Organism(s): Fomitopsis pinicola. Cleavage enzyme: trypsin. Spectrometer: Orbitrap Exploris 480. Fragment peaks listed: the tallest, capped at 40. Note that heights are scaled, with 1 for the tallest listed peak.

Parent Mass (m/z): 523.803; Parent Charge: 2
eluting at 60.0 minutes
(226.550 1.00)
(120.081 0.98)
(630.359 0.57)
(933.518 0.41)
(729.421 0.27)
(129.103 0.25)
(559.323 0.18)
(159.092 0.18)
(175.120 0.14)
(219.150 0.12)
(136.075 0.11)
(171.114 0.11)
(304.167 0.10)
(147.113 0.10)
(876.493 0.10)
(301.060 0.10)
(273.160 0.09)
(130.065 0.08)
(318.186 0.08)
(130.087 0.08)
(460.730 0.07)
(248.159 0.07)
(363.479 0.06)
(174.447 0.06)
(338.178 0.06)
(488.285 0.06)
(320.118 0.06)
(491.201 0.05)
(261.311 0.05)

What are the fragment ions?
- imm. F, 120.081
- y(6), 630.359
- y(9), 933.518
- y(7), 729.421
- b(6), 559.323
- y(1), 175.120
- b(2), 171.114
- internal GFV, 304.167
- y(8), 876.493
- b(3), 318.186
- b(5), 488.285

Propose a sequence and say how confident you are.
IGFVAAELAR (very strong)

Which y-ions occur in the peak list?
y1, y6, y7, y8 and y9.